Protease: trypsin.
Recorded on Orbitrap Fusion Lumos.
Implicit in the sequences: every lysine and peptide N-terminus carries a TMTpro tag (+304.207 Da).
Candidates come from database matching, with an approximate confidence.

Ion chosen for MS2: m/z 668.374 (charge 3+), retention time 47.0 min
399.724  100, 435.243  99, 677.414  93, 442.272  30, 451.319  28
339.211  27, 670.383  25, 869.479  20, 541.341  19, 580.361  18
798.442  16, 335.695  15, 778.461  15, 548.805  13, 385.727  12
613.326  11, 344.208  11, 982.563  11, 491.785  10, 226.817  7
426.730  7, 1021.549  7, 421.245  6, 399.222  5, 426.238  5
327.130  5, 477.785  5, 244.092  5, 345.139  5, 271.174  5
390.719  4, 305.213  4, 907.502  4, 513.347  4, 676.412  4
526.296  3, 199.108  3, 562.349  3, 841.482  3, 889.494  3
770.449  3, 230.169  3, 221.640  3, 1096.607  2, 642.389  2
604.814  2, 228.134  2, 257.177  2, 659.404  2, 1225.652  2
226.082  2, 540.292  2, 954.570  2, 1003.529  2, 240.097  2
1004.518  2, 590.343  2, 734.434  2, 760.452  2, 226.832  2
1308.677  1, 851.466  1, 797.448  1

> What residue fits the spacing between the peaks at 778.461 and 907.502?
Measured gap 129.041 versus residue mass 129.043: a match to glutamate (E).

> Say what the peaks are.
y1 +K	451.319
y2 +E	580.361
y3 +P	677.414
y3++	339.211
y4 +T	778.461
y5 +E	907.502
y6 +N	1021.549
b1 +H	442.272
b1++	221.640
b2 +V	541.341
b2++	271.174
b3 +E	670.383
b3++	335.695
b4 +Q	798.442
b4++	399.724
b5 +A	869.479
b5++	435.243
b6 +L	982.563
b6++	491.785
b7 +N	1096.607
b7++	548.805
b8 +E	1225.652
b8++	613.326
y2-H2O	562.349
y3-H2O	659.404
y4-H2O	760.452
y5-H2O	889.494
y6-H2O	1003.529
y6-NH3	1004.518
b4-H2O++	390.719
b5-H2O	851.466
b5-H2O++	426.238
b5-NH3++	426.730
b7-NH3++	540.292
b8-NH3++	604.814
b9-H2O	1308.677
a2	513.347
a3	642.389
a4	770.449
a5	841.482
a6	954.570
internal TP	199.108
internal NE-H2O	226.082
internal LN	228.134
internal NE	244.092
internal NET-H2O	327.130
internal NET	345.139
cleaved tag	305.213

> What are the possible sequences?
HVEQALNETPEK
Certainty: 0.99

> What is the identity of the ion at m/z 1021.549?
The ion at m/z 1021.549 is y6, corresponding to the last 6 residues (NETPEK), charge 1+.

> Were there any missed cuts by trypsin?
Missed sites: 0.

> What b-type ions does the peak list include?
b1, b2, b3, b4, b5, b6, b7 and b8.

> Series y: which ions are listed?
y1, y2, y3, y4, y5 and y6.